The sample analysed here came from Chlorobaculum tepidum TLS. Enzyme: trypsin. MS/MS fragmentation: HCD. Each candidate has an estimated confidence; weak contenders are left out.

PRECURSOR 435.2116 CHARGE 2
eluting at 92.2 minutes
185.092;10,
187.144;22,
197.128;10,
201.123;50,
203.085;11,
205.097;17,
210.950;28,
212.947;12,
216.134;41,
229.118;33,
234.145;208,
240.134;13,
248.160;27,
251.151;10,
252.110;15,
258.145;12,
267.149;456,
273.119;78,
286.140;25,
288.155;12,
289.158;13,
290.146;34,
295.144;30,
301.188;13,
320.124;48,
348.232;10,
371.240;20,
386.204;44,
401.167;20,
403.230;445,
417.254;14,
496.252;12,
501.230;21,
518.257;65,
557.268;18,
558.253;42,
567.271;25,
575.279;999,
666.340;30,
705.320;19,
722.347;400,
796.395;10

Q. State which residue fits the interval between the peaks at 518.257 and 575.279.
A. Peak-to-peak difference 57.022; matches glycine (G), residue mass 57.021.

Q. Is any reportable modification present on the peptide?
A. No, none.

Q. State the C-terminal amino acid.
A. R, arginine.

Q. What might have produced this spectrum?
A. FFGDLDR (99%)

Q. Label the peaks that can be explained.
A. 575.28 -> y5, 267.15 -> a2, 403.23 -> y3, 722.35 -> y6, 273.12 -> y2-17, 518.26 -> y4, 201.12 -> int DL-28, 320.12 -> int FGD, 386.20 -> y3-17, 558.25 -> y5-17, 290.15 -> y2, 229.12 -> int DL, 295.14 -> b2, 286.14 -> int GDL, 501.23 -> y4-17, 401.17 -> int GDLD, 705.32 -> y6-17, 557.27 -> y5-18, 205.10 -> int FG